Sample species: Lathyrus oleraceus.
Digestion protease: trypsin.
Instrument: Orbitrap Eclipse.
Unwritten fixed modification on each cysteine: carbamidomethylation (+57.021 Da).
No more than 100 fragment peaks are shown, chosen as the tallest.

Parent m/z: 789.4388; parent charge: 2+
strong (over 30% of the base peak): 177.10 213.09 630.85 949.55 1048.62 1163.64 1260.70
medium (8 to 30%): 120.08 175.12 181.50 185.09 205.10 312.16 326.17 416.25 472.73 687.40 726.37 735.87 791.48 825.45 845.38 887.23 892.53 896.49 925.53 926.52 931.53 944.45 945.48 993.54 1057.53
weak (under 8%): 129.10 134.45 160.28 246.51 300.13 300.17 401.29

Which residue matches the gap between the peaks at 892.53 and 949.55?
Subtraction gives 57.02, which matches the residue mass of glycine (G) (57.02).

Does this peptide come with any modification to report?
None.

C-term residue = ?
Arginine (R).

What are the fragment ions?
175.12 (y1), 401.29 (y3), 791.48 (y6), 892.53 (y7), 949.55 (y8), 1048.62 (y9), 1163.64 (y10), 1260.70 (y11), 630.85 (y11²⁺), 687.40 (y12²⁺), 205.10 (b2), 931.53 (y8-H2O), 300.17 (b3-H2O), 177.10 (a2), 185.09 (internal PD-CO), 213.09 (internal PD), 312.16 (internal PDV), 326.17 (internal LPD), 120.08 (imm. F)

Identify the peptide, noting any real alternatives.
GFLPDVGTYNILLR (firm)
Probably co-isolated: RSEM[Oxidation]PLDVLINNAAVYFPTAK, 3+, precursor 789.08. Ions: 416.25 (y4), 825.45 (y7), 845.38 (b7), 896.49 (y8), 944.45 (b8)